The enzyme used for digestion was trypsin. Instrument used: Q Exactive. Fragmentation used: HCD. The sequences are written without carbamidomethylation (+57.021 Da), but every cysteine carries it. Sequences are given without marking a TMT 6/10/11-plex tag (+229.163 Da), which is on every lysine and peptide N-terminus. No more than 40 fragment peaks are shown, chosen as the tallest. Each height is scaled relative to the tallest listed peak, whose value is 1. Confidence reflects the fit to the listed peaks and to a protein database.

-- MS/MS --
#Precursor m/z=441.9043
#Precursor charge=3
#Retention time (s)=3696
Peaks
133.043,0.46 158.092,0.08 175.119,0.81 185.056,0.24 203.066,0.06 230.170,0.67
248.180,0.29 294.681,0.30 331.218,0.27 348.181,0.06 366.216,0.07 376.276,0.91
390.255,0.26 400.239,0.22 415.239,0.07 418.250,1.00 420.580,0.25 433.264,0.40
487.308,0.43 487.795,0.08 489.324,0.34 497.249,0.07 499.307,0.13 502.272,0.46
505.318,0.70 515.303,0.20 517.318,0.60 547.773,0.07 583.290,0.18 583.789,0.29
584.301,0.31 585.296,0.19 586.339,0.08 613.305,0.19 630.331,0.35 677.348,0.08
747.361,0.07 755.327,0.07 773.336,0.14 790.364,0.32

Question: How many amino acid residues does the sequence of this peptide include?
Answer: Residue count: 9.

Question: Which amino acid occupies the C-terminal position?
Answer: That is arginine (R).

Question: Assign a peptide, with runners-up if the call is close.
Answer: {"TSVCQSTRR": "very strong"}

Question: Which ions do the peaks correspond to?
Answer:
ion	m/z
b2	418.25
y1	175.12
tag ion	230.17
b3	517.32
y4-NH3	502.27
immonium C(cam)	133.04
y5-NH3	630.33
a3	489.32
y6-NH3	790.36
b1	331.22
a2	390.26
b2-H2O	400.24
b3-H2O	499.31
b4	677.35
y1-NH3	158.09
y8 2+	497.25
y3-NH3	415.24

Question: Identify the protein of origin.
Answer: Basement membrane-specific heparan sulfate proteoglycan core protein (HSPG2, P98160), residues 527 to 535.

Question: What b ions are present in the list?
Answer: b1, b2, b3 and b4.